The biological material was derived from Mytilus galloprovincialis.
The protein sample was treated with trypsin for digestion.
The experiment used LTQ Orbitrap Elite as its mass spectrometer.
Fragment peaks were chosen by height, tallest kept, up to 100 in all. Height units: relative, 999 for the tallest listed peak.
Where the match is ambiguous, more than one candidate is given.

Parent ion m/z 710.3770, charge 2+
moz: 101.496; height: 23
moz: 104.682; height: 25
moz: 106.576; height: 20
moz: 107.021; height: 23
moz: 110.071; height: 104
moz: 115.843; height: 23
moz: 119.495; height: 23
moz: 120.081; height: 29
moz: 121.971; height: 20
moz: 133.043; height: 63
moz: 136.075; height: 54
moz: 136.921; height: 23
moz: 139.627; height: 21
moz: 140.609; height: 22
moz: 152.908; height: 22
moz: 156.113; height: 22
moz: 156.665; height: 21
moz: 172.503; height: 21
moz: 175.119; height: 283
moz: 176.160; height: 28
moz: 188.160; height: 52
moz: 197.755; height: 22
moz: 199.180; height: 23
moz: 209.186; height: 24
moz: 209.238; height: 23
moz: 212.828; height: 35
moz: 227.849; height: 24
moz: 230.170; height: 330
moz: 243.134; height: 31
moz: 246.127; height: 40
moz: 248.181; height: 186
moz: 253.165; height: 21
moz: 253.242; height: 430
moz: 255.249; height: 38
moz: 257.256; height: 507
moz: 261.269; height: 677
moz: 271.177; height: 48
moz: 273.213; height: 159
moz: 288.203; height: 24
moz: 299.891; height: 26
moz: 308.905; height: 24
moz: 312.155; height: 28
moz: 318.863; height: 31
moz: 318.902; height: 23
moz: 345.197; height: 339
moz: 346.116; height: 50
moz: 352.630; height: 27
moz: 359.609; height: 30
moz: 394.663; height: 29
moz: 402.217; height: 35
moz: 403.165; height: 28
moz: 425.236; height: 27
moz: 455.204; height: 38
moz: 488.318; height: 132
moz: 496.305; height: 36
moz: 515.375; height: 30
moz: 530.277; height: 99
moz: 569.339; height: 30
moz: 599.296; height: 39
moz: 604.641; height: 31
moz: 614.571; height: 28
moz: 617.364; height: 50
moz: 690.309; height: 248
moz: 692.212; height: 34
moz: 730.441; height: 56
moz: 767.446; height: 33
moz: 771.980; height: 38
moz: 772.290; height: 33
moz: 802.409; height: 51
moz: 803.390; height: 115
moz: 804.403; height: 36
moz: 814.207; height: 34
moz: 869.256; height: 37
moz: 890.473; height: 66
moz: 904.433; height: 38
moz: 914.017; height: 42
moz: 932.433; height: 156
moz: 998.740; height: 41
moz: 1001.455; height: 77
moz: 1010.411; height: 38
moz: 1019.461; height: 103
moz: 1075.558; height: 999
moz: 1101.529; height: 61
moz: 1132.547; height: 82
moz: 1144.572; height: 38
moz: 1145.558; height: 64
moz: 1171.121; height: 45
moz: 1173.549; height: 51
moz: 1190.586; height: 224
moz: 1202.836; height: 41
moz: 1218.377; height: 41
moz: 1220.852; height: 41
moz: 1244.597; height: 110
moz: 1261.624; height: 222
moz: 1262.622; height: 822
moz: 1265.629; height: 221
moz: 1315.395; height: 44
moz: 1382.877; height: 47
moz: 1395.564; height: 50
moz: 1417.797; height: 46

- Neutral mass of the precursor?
  Take the m/z, subtract 1.00728, multiply what remains by 2, and you get 1418.739 Da.

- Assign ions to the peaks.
  175.119 -> y1+; 288.203 -> y2+; 488.318 -> y4+; 617.364 -> y5+; 730.441 -> y6+; 890.473 -> y7+; 1075.558 -> y9+; 345.197 -> b1+; 402.217 -> b2+; 530.277 -> b3+; 690.309 -> b4+; 803.390 -> b5+; 932.433 -> b6+; 1019.461 -> b7+; 1132.547 -> b8+; 271.177 -> y2-NH3+; 1001.455 -> b7-H2O+; 904.433 -> a6+; 346.116 -> int. GQC(cam); 403.165 -> int. C(cam)IE; 133.043 -> immonium C(cam); 230.170 -> tag ion

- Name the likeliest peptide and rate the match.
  {"(tmt)-N(deam)GQC(cam)IESLLR": "confident"}

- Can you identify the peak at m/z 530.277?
  m/z 530.277, ion b3+, the first 3 residues (NGQ), charge 1+.